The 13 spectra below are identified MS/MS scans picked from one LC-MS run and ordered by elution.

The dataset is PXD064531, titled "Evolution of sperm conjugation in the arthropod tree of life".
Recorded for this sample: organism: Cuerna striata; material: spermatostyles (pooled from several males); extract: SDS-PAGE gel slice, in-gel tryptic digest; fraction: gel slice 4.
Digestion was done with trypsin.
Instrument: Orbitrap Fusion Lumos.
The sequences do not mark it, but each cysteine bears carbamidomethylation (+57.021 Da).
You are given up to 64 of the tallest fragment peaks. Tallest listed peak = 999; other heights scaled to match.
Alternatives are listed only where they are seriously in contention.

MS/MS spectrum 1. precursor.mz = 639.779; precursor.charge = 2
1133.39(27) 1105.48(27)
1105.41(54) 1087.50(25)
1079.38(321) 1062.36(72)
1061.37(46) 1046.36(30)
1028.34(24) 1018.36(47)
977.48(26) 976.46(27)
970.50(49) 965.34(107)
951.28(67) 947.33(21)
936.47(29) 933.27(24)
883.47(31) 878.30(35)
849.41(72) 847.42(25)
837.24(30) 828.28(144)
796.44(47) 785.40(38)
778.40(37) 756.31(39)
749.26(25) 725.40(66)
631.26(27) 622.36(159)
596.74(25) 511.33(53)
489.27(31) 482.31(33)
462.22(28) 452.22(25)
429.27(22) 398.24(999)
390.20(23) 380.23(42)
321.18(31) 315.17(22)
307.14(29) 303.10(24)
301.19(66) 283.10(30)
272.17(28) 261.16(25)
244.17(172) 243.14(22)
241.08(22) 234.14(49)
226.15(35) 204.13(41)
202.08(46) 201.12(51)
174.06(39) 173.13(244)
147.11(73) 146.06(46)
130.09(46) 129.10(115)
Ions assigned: {"y1-H2O+": 129.10, "y1+": 147.11, "a1+": 146.06, "y1-NH3+": 130.09, "y2+": 204.13, "b1+": 174.06, "y4+": 462.22, "y8+": 976.46, "y9-H2O+": 1087.50, "y7+": 847.42, "b2+": 303.10, "y3-H2O+": 315.17}
Assignment: (+42.01)-MEEEQKEEGK
Certainty: 0.90

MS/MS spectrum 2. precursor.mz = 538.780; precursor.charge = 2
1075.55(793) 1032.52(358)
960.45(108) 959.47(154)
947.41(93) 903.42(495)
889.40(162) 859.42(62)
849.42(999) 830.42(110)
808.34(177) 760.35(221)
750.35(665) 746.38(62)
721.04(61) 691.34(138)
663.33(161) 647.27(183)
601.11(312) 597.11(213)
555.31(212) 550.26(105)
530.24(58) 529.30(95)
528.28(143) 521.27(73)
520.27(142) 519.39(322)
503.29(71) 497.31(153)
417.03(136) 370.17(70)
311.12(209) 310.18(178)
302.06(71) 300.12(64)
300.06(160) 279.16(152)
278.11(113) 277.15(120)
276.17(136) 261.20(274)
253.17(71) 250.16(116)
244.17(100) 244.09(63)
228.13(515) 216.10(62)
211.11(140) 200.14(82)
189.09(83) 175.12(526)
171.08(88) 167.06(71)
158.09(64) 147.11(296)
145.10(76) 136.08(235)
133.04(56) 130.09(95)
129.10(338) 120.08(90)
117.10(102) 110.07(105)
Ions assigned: {"y8+": 849.42, "y7+": 750.35, "y1+": 175.12, "b2+": 228.13, "b7+": 760.35, "b3-NH3+": 310.18, "y6+": 663.33, "y9-H2O+": 959.47, "b2-NH3+": 211.11, "y9-NH3+": 960.45, "a2+": 200.14, "y5+": 503.29, "y1-NH3+": 158.09, "imm(C(cam))": 133.04}
Assignment: VQVSCSVAAR
Certainty: 0.99

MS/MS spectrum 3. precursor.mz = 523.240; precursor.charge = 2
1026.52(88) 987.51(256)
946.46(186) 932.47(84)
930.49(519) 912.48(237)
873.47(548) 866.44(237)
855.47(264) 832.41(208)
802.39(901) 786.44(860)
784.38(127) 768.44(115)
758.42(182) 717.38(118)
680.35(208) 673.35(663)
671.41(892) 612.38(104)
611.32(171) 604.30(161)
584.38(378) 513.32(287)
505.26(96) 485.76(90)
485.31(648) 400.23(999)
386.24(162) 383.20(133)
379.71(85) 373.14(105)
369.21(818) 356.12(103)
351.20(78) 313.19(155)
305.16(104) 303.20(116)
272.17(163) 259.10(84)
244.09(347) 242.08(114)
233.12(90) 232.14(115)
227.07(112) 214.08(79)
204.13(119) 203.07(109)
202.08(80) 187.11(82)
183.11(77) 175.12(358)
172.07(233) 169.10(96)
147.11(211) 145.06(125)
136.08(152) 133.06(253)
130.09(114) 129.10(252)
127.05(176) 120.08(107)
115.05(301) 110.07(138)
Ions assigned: {"y4+": 400.23, "y7+": 802.39, "y6+": 673.35, "y1+": 175.12, "b2+": 244.09, "y5+": 513.32, "y4-NH3+": 383.20, "y7-H2O+": 784.38, "y2+": 232.14, "b2-NH3+": 227.07, "b3+": 373.14}
Assignment: DQECLPAGR
Certainty: 0.99
Likely interfering peptide: VNDINDVEK, 2+, precursor 523.26. Ions: y1+ 147.11, y5+ 604.30, y6+ 717.38, y7+ 832.41, y8+ 946.46

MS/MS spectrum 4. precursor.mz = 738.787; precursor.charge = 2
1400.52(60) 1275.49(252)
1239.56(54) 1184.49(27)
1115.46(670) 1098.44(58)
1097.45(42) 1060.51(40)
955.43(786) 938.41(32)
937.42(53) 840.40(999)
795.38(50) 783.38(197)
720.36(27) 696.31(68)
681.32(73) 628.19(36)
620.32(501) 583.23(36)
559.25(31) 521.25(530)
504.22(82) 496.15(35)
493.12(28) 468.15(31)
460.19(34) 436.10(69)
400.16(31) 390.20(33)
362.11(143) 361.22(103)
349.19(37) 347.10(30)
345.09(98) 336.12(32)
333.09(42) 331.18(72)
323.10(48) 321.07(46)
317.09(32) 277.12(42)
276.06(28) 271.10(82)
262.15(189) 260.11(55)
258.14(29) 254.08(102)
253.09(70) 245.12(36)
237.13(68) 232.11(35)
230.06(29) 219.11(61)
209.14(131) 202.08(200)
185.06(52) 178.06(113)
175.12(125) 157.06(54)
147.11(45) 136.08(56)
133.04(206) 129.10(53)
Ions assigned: {"y7+": 840.40, "y8+": 955.43, "y9+": 1115.46, "y4+": 521.25, "y5+": 620.32, "y10+": 1275.49, "imm(C(cam))": 133.04, "b2+": 202.08, "y6+": 783.38, "y2+": 262.15, "b3+": 362.11, "y1+": 175.12, "y3+": 361.22, "b3-NH3+": 345.09, "y4-NH3+": 504.22, "int. CCD": 436.10, "y9-NH3+": 1098.44, "imm(Y)": 136.08, "int. VC": 260.11, "y8-H2O+": 937.42, "b2-NH3+": 185.06, "int. CC": 321.07, "int. CDG": 333.09, "y9-H2O+": 1097.45, "y2-NH3+": 245.12, "int. VC-CO": 232.11, "int. CDGY": 496.15, "int. DGY": 336.12, "y8-NH3+": 938.41, "int. CD": 276.06, "int. CCDG": 493.12}
Assignment: SNCCDGYVCVSR
Certainty: 0.99
Likely interfering peptide: HVDCALVYQNEK, 2+, precursor 738.35. Ions: y1+ 147.11, b2+ 237.13, y3+ 390.20, b5+ 583.23, y5+ 681.32, b6+ 696.31, b7+ 795.38, y10+ 1239.56

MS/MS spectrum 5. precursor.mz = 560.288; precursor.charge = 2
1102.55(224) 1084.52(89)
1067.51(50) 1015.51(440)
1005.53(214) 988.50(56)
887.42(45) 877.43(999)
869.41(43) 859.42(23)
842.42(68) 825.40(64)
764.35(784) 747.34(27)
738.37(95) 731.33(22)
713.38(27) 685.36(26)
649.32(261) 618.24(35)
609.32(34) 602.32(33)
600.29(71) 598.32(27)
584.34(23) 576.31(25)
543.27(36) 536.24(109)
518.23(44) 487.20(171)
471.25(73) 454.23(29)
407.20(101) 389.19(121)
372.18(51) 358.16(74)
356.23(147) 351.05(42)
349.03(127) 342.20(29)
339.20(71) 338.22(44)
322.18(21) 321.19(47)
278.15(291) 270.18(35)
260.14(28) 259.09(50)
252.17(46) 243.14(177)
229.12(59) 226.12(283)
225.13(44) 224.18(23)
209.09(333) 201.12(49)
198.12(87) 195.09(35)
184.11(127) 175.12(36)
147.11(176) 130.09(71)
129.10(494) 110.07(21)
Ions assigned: {"y7+": 877.43, "y6+": 764.35, "y1-H2O+": 129.10, "y2+": 278.15, "b2-NH3+": 226.12, "y5+": 649.32, "y8+": 1005.53, "b2+": 243.14, "y1+": 147.11, "int. DLEE": 487.20, "b3+": 356.23, "y3-H2O+": 389.19, "y4+": 536.24, "y3+": 407.20, "int. DLE": 358.16, "b3-NH3+": 339.20, "y1-NH3+": 130.09, "b7+": 842.42, "b7-NH3+": 825.40, "int. ID": 229.12, "y8-NH3+": 988.50, "int. LEE": 372.18, "int. EE": 259.09, "int. ID-CO": 201.12, "b2-H2O+": 225.13, "y4-H2O+": 518.23, "b3-H2O+": 338.22, "int. IDL": 342.20, "b4-NH3+": 454.23, "y2-H2O+": 260.14, "b6+": 713.38, "y7-H2O+": 859.42, "b5+": 584.34}
Assignment: NKIDLEEMK
Certainty: 0.99

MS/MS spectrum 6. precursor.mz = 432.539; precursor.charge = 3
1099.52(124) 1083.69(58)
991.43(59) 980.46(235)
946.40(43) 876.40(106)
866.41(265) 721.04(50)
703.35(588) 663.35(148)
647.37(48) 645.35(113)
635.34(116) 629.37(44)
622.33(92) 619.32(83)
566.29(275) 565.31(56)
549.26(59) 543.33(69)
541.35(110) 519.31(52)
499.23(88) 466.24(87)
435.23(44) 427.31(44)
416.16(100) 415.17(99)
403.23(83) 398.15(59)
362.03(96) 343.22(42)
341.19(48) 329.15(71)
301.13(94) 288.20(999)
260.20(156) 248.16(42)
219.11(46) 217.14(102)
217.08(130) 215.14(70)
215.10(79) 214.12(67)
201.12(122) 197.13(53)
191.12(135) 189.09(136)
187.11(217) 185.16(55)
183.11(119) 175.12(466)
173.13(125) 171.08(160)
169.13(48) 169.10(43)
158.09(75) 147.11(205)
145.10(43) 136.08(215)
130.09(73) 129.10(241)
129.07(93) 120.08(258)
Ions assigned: {"y2+": 288.20, "y5+": 703.35, "y1+": 175.12, "y4+": 566.29, "y6+": 866.41, "y7+": 980.46, "int. DV-CO": 187.11, "imm(Y)": 136.08, "a2+": 189.09, "b2+": 217.08, "int. HYD": 416.16, "int. NYH": 415.17, "int. YH": 301.13, "y3+": 403.23, "int. DV": 215.10, "y1-NH3+": 158.09, "int. DVN": 329.15, "int. VN": 214.12, "y4-NH3+": 549.26}
Assignment: TDVNYHYDIR
Certainty: 0.99

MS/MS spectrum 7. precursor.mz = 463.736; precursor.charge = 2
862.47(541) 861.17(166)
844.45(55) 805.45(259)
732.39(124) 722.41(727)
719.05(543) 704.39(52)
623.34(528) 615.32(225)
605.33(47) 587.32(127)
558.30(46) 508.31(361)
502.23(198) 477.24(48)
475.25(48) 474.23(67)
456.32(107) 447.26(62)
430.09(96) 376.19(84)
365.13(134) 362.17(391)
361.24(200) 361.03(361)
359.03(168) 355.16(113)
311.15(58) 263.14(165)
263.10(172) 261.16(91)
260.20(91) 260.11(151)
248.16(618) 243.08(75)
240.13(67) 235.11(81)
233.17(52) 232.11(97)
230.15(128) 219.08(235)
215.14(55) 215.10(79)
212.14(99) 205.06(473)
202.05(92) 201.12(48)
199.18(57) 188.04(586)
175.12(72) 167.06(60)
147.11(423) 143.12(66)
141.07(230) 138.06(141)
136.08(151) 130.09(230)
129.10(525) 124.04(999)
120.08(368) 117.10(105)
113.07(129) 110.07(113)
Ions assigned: {"y6+": 722.41, "y2+": 248.16, "y5+": 623.34, "y1-H2O+": 129.10, "b2+": 205.06, "y1+": 147.11, "int. VDF": 362.17, "imm(F)": 120.08, "y4+": 508.31, "y7-CH4SO+": 805.45, "b2-CH4SO+": 141.07, "y1-NH3+": 130.09, "b6-CH4SO+": 615.32, "y3+": 361.24, "b5-CH4SO+": 502.23, "y2-H2O+": 230.15, "b4-CH4SO+": 355.16, "int. DFL": 376.19, "b3-CH4SO+": 240.13, "y6-H2O+": 704.39, "int. VDFL": 475.25, "int. DFLT": 477.24, "y5-H2O+": 605.33}
Assignment: GM(+15.99)VDFLTK
Certainty: 0.99

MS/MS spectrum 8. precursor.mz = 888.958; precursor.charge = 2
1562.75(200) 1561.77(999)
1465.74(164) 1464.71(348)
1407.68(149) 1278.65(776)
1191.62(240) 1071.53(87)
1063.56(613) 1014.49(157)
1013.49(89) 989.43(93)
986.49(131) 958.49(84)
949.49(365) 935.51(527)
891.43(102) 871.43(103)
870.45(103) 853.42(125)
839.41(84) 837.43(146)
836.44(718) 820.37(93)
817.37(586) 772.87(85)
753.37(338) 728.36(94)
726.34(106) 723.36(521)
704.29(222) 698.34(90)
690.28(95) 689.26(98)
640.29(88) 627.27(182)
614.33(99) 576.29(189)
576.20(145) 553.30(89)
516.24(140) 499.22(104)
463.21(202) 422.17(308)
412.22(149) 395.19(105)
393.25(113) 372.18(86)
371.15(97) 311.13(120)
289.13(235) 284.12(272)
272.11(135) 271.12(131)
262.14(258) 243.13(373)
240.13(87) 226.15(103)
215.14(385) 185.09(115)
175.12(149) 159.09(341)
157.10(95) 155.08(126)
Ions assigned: {"y13+": 1561.77, "y10+": 1278.65, "y6+": 836.44, "y8+": 1063.56, "y7+": 935.51, "y5+": 723.36, "y12+": 1464.71, "int. PGE": 284.12, "y9+": 1191.62, "y3+": 463.21, "y4+": 576.29, "int. PGESQQ": 627.27, "y11+": 1407.68, "int. KPGE": 412.22, "y1+": 175.12, "int. PG": 155.08, "int. KP": 226.15, "int. PGES": 371.15, "y13-NH3++": 772.87}
Assignment: SKPGESQQVLFLCQR
Certainty: 0.99

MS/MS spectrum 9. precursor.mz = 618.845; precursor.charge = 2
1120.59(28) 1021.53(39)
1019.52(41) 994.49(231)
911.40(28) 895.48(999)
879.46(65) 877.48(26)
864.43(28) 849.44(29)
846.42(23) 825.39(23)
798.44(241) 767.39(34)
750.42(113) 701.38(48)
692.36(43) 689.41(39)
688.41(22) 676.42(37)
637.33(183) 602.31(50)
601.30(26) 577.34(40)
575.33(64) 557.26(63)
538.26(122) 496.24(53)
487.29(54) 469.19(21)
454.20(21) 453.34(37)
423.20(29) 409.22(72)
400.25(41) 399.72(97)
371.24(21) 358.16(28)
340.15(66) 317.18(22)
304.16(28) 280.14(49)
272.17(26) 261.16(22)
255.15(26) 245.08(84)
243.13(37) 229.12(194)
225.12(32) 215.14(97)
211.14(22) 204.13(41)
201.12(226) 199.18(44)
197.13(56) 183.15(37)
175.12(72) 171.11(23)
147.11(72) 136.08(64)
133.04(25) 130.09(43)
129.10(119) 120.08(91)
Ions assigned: {"y9+": 895.48, "y8+": 798.44, "a2+": 201.12, "b2+": 229.12, "y1-H2O+": 129.10, "b7+": 750.42, "y8++": 399.72, "y1+": 147.11, "int. PV": 197.13, "y5+": 487.29, "int. PPVDS": 496.24, "y6+": 602.31, "y7+": 701.38, "y1-NH3+": 130.09, "y2+": 204.13, "y4+": 400.25, "int. LP-CO": 183.15, "y9-H2O+": 877.48, "int. LP": 211.14}
Assignment: DILPPVDSPVGK
Certainty: 0.99
Likely interfering peptide: ELDELVEYAR, 2+, precursor 618.81. Ions: y1+ 175.12, b2+ 243.13, b3+ 358.16, y4+ 538.26, y5+ 637.33, y7+ 879.46, y8+ 994.49

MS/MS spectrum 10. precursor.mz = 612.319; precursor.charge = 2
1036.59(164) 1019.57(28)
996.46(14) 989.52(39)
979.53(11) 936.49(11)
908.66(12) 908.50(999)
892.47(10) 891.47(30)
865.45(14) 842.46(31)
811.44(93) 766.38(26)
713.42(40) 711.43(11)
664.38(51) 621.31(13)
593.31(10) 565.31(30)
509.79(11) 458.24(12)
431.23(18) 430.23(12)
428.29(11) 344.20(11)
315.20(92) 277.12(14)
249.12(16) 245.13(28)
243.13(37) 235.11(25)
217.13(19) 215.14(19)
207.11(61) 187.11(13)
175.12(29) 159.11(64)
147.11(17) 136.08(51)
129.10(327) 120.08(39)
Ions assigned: {"y1-H2O+": 129.10, "y3+": 315.20, "a2+": 207.11, "imm(Y)": 136.08, "y7+": 713.42, "imm(F)": 120.08, "y9+": 989.52, "y8+": 842.46, "b2+": 235.11, "y1+": 147.11, "y4+": 428.29}
Assignment: AYFEGDLLPAK
Certainty: 0.99

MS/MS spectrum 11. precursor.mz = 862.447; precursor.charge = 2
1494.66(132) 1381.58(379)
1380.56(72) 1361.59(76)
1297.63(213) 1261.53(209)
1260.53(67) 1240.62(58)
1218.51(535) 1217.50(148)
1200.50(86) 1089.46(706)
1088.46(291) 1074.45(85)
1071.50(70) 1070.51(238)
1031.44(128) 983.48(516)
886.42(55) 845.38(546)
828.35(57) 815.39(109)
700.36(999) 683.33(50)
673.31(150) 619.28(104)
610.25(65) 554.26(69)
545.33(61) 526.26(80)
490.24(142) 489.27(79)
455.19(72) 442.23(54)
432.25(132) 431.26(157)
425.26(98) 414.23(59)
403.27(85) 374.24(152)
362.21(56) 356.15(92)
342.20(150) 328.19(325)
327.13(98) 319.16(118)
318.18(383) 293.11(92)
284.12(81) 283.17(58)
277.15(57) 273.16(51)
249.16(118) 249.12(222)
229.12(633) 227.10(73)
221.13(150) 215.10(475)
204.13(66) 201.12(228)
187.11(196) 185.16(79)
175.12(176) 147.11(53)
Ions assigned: {"y7+": 700.36, "y10+": 983.48, "b2+": 215.10, "b3+": 328.19, "y11+": 1070.51, "y14+": 1297.63, "a2+": 187.11, "y4+": 374.24, "y8+": 815.39, "int. DPN": 327.13, "int. PAD": 284.12, "y5+": 489.27, "int. PNDAG": 455.19, "int. PNDAGV": 554.26, "int. PADPND": 610.25, "y13+": 1240.62, "y9+": 886.42, "y1+": 147.11, "y7-NH3+": 683.33}
Assignment: DVLVGGLSPADPNDAGVK
Certainty: 0.99

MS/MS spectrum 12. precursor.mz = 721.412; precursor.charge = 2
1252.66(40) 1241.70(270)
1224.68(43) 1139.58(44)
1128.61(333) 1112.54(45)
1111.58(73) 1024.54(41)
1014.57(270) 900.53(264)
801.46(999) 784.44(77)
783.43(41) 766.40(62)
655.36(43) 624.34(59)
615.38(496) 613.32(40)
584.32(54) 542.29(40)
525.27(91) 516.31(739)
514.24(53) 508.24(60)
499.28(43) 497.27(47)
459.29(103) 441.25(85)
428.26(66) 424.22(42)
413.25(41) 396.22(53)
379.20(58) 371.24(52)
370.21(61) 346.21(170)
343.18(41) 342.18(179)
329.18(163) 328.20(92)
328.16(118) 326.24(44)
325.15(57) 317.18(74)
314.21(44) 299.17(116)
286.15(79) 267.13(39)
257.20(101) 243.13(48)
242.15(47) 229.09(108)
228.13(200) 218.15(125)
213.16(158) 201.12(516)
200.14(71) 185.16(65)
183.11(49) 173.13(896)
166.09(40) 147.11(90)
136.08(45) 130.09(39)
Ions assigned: {"y7+": 801.46, "a2+": 173.13, "y5+": 516.31, "b2+": 201.12, "y6+": 615.38, "y10+": 1128.61, "y9+": 1014.57, "y11+": 1241.70, "y8+": 900.53, "int. LN": 228.13, "int. LNN": 342.18, "y3+": 346.21, "y3-NH3+": 329.18, "int. VL": 213.16, "y2+": 218.15, "int. NNV": 328.16, "int. GLQ": 299.17, "int. NN": 229.09, "y4+": 459.29, "y3-H2O+": 328.20, "b5-NH3+": 525.27, "y1+": 147.11, "int. VLNN": 441.25, "int. VW": 286.15, "y7-NH3+": 784.44, "y10-NH3+": 1111.58, "y2-H2O+": 200.14, "int. VL-CO": 185.16, "int. GLQA": 370.21, "b6-NH3+": 624.34, "int. NNVW": 514.24, "b2-H2O+": 183.11, "int. LQ": 242.15, "b3+": 314.21, "y5-NH3+": 499.28, "b11+": 1224.68, "int. WVG": 343.18, "b5+": 542.29, "y1-NH3+": 130.09}
Assignment: TVLNNVWVGLQAK
Certainty: 0.99

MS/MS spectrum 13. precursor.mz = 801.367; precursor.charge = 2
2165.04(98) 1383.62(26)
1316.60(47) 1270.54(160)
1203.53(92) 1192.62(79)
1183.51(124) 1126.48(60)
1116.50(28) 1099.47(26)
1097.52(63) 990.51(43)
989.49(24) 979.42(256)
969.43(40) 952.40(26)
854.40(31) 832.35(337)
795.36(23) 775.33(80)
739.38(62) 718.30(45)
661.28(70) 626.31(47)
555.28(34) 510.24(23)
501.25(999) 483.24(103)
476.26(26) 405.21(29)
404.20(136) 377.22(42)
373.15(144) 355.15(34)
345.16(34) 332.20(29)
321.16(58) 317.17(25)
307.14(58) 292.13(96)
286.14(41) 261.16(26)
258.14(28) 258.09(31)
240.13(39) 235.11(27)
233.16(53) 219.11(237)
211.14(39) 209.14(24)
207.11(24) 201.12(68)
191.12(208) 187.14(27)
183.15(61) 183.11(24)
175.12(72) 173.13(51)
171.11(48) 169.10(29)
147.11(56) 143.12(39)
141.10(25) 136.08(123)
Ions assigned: {"y4+": 501.25, "y8+": 832.35, "y9+": 979.42, "b2+": 219.11, "a2+": 191.12, "y12+": 1270.54, "y3+": 404.20, "y11+": 1183.51, "y4-H2O+": 483.24, "int. SGF": 292.13, "y7+": 775.33, "y5+": 661.28, "int. LS": 201.12, "y10+": 1126.48, "y2+": 307.14, "y1+": 147.11, "int. FL-CO": 233.16, "int. LS-CO": 173.13, "y6+": 718.30, "int. LSG-H2O": 240.13, "int. CPP": 355.15, "int. CP": 258.09, "b3+": 332.20, "int. LSG": 258.14, "y13+": 1383.62, "int. FL": 261.16, "int. LS-H2O": 183.11}
Assignment: AFLSGFFGGGCPPCK
Certainty: 0.99